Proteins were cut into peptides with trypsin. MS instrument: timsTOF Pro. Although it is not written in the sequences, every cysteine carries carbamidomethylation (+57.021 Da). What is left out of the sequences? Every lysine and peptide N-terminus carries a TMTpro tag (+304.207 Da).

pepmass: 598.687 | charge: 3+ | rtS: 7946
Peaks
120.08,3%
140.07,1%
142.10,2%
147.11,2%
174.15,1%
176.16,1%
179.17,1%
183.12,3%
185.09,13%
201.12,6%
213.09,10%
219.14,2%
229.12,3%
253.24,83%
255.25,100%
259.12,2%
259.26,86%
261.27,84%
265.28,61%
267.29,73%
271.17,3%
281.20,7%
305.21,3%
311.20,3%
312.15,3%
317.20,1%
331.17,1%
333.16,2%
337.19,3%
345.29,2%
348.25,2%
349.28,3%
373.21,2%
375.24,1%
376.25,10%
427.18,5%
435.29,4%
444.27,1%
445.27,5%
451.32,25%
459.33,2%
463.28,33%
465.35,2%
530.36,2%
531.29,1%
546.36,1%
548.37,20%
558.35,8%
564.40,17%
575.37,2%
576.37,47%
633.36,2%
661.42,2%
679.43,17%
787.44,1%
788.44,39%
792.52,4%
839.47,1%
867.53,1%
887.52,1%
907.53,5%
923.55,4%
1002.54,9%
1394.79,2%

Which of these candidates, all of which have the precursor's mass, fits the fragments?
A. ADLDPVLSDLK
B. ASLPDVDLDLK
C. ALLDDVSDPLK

The peptide is ASLPDVDLDLK (B).

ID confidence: near certain, 99%
Labelled peaks: {"b3": 576.37, "b5": 788.44, "b2": 463.28, "y1": 451.32, "a3": 548.37, "y2": 564.40, "y3": 679.43, "b1": 376.25, "b7": 1002.54, "b3-18": 558.35, "int. PDVD": 427.18, "b2-18": 445.27, "y5": 907.53, "a2": 435.29, "y4": 792.52, "int. PDV": 312.15, "tag ion": 305.21, "a1": 348.25, "y3-18": 661.42, "b6": 887.52}